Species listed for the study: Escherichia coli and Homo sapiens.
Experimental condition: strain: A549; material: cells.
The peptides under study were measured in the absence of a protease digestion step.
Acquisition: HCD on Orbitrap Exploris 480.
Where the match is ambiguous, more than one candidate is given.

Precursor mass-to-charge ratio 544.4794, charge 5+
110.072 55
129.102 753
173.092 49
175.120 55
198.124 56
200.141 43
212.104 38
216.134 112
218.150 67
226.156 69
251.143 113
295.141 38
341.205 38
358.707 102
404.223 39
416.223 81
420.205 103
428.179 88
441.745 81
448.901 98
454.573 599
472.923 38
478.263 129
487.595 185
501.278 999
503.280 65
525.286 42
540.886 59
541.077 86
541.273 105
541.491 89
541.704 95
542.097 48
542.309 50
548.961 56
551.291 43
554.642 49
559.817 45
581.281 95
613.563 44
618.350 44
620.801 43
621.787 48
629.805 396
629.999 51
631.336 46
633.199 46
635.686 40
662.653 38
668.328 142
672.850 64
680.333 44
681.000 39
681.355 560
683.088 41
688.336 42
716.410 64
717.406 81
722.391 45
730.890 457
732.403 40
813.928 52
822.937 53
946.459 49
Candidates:
1. ALRKPDGSRHQDVPSQDDSKPTQR [99%]
Modified residues: none; Theoretical neutral mass: 2717.3594 Da; Bond coverage: 12 of 23; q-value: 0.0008; Protein's organism: Homo sapiens; Precursor neutral mass: 2717.361 Da
Annotated peaks: {"110.072": "H immonium", "175.120": "y1", "198.124": "SK-H2O internal", "216.134": "SK internal", "226.156": "KP internal", "251.143": "y4(2+)", "341.205": "b6(2+)", "358.707": "y6(2+)", "404.223": "y3", "416.223": "y7(2+)", "420.205": "y11(3+)", "428.179": "PSQD internal", "454.573": "b12(3+)", "487.595": "b13(3+)", "501.278": "y4", "540.886": "precursor-H2O(5+)", "541.077": "precursor-NH3(5+)", "541.273": "precursor-NH3(5+) M+1", "548.961": "b15(3+)", "551.291": "b10-NH3(2+)", "559.817": "b10(2+)", "581.281": "y10(2+)", "620.801": "y11-H2O(2+)", "629.805": "y11(2+)", "668.328": "b18(3+)", "672.850": "b12-NH3(2+)", "681.355": "b12(2+)", "716.410": "y6", "730.890": "b13(2+)", "813.928": "b15-H2O(2+)", "822.937": "b15(2+)", "946.459": "y8"}